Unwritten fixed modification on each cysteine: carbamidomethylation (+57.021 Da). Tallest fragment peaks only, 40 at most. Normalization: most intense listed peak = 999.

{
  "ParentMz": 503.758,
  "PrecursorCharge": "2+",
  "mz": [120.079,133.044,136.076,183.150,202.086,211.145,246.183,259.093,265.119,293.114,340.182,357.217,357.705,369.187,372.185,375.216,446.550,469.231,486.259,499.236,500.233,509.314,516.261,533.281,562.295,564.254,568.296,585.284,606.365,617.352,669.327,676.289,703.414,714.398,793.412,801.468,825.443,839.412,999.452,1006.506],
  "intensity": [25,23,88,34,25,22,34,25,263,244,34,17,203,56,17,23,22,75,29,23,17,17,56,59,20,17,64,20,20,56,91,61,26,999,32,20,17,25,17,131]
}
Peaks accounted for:
y2 +VK: 246.183
y3 +E: 375.216
y5 +IE: 617.352
y6 +P: 714.398
y6^2+: 357.705
b2 +YE: 293.114
y3-H2O: 357.217
y4-H2O: 486.259
y7-H2O: 825.443
a2: 265.119
parent: 1006.506
internal PI-CO: 183.150
internal PI: 211.145
internal EE: 259.093
internal EPIE: 469.231
internal PIEEV: 568.296
immonium Y: 136.076
Rank 1: YEPIEEVK (90%)
Modified residues: none | Elemental formula: C46H71N9O16 | Calculated mass: 1005.5019 Da | Matched intensity: 76% | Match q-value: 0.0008 | Precursor neutral mass: 1005.501 Da | Order not fixed by the main ion series: Y1-E2, I4-E5, V7-K8

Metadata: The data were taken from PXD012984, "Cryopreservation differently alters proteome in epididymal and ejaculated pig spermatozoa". In terms of species, the sample is from Sus scrofa domesticus. Experimental condition: material: spermatozoa. The proteins underwent trypsin digestion. Instrument | TripleTOF 5600.